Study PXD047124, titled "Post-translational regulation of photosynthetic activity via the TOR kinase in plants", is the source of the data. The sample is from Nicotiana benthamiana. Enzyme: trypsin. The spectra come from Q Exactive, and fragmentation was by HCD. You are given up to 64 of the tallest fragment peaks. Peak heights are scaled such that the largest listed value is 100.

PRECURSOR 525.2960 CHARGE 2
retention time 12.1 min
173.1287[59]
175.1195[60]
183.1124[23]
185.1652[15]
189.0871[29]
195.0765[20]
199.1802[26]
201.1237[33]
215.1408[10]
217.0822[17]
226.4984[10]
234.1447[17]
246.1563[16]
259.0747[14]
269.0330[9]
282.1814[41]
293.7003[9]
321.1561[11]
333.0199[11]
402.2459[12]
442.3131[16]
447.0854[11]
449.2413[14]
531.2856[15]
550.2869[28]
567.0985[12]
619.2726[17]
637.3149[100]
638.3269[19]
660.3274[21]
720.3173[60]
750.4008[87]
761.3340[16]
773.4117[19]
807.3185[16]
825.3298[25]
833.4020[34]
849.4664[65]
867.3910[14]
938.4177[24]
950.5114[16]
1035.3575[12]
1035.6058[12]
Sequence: VTVISTSQSK - very high
Formula: C44H80N12O17
Mass error: +1.0 ppm
Explained intensity: 47%
Neutral mass: 1048.577 Da
Fragment assignments: 234.14 -> y2, 449.24 -> y4, 550.29 -> y5, 637.31 -> y6, 750.40 -> y7, 849.47 -> y8, 950.51 -> y9, 201.12 -> b2, 183.11 -> b2-H2O, 282.18 -> b3-H2O, 173.13 -> a2, 189.09 -> int ST